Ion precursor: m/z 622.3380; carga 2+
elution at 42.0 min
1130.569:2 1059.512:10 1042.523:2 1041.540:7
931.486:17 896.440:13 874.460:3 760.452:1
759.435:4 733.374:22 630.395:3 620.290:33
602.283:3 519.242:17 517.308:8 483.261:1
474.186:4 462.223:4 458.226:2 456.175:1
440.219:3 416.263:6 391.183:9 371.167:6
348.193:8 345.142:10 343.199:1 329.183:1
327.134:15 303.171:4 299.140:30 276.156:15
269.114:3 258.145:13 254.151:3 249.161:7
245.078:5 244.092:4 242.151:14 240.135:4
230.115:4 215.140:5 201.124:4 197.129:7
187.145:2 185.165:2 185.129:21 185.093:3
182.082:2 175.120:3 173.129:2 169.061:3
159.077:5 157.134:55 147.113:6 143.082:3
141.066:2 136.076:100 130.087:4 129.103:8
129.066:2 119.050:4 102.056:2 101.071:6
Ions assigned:
101.07	Q immonium
102.06	E immonium
157.13	a2
175.12	y1
185.13	b2
230.12	TGA internal
242.15	GAL internal
343.20	LTGA internal
416.26	y4
517.31	y5
630.40	y6
759.44	y7
874.46	y8
931.49	y9
1041.54	y10-H2O
1042.52	y10-NH3
1130.57	y11
Leading candidate: LAQGDELTGALR
Confidence in the match: 99%
Monoisotopic mass: 1242.6568 Da
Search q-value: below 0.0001
Order not fixed by the main ion series: G9-L11

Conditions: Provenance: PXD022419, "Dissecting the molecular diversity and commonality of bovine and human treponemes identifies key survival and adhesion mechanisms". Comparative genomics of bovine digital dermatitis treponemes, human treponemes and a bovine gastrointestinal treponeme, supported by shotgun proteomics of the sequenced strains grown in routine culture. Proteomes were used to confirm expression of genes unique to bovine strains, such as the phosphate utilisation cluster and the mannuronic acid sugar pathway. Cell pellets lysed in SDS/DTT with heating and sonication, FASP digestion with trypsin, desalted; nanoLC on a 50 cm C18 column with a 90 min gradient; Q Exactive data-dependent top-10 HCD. Sample details: material: cell pellet. Peptides were generated by digestion with trypsin. Instrument = Q Exactive.